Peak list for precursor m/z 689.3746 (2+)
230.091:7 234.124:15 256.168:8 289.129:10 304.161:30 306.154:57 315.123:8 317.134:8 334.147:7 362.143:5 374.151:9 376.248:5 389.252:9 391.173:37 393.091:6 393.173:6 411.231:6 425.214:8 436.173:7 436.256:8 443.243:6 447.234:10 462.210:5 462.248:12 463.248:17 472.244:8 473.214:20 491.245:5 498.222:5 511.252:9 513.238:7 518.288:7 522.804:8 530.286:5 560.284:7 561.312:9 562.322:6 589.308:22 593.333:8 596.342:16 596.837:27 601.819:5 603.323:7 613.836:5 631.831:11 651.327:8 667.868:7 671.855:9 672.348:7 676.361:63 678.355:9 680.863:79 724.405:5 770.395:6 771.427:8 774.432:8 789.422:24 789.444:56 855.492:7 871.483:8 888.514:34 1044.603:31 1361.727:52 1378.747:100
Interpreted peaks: 680.863 [precursor-NH3++] | 676.361 [y6+] | 306.154 [a2+] | 789.444 [y7+] | 391.173 [b3+] | 888.514 [y8+] | 1044.603 [y10+] | 789.422 [b7+] | 589.308 [b5+] | 596.342 [y11++] | 389.252 [y3+] | 561.312 [a5+] | 436.256 [y8-NH3++] | 522.804 [y10++] | 871.483 [y8-NH3+] | 771.427 [b7-H2O+] | 518.288 [y4+]
Proposed peptides: {"WFGVVLSAENKK": 0.99}
Monoisotopic mass: 1376.7452 Da
Precursor mass error: -7.7 ppm
Residues the ladder does not order: N10-K12

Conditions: Protease: trypsin.